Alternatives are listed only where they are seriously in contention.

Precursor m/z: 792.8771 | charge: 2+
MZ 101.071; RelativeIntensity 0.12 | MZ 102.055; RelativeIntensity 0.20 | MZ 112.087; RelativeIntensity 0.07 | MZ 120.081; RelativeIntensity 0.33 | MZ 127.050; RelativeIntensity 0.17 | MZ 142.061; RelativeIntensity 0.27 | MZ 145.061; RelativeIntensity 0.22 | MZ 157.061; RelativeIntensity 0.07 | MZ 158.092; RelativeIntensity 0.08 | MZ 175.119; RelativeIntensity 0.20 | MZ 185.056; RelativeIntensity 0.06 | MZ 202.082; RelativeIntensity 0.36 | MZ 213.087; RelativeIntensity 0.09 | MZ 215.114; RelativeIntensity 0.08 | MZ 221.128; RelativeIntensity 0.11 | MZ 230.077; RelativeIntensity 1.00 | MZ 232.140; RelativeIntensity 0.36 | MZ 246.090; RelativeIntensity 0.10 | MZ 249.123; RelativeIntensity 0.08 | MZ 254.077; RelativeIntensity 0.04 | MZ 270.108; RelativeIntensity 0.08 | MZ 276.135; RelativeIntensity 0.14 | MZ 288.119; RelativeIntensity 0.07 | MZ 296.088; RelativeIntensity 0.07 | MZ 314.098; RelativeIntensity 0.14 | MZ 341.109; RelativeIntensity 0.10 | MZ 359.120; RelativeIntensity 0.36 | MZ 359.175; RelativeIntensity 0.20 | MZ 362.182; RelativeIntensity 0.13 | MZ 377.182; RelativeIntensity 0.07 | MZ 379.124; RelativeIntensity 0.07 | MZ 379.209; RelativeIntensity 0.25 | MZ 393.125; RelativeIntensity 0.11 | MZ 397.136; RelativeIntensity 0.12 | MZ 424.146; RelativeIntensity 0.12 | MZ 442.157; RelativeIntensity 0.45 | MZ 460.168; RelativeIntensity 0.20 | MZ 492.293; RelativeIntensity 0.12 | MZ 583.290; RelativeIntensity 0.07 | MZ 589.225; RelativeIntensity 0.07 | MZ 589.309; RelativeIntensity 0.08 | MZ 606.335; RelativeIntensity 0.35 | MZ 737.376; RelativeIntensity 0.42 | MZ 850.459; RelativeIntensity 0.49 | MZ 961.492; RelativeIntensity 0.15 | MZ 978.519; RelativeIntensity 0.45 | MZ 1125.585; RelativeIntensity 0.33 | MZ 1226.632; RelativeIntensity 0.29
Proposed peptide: [Carbamidomethyl]-DGETFQLMNLFGR
Est. probability: 70%
Other candidates: other (confidence 30%)
Assignments:
175.12: y1
232.14: y2
379.21: y3
492.29: y4
606.34: y5
737.38: y6
850.46: y7
978.52: y8
1125.59: y9
1226.63: y10
230.08: b2
359.12: b3
460.17: b4
158.09: y1-NH3
215.11: y2-NH3
362.18: y3-NH3
589.31: y5-NH3
961.49: y8-NH3
341.11: b3-H2O
442.16: b4-H2O
589.23: b5-H2O
145.06: a1
202.08: a2
221.13: TF-CO internal
246.09: MN internal
249.12: TF internal
270.11: GET-H2O internal
276.14: FQ internal
288.12: GET internal
359.18: LMN internal
377.18: TFQ internal
101.07: Imm-Q
102.06: Imm-E
112.09: Imm-R-NH3
120.08: Imm-F

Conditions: organism=Rattus norvegicus. Sample details: method: nanoLC-MS/MS, data-dependent acquisition, label-free. Digest: trypsin.